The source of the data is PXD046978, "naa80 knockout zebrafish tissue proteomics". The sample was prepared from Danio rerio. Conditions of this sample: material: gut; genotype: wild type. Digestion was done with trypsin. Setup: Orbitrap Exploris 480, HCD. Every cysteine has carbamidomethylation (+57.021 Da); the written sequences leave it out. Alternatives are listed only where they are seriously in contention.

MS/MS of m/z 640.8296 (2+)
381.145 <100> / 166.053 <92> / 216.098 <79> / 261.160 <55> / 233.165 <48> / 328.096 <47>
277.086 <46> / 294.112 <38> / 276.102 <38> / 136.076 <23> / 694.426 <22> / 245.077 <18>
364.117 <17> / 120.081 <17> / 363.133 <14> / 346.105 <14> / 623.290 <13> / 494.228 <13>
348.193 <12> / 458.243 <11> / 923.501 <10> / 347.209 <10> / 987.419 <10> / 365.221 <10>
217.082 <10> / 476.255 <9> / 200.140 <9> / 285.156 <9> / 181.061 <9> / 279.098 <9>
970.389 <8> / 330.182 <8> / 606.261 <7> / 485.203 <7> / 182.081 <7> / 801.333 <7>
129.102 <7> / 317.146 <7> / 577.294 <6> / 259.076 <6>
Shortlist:
* DEINDPHVTIK	50%
Measured neutral mass: 1279.645 Da
Annotation: 694.426: y6, 923.501: y8, 245.077: b2, 129.102: y1-H2O, 217.082: a2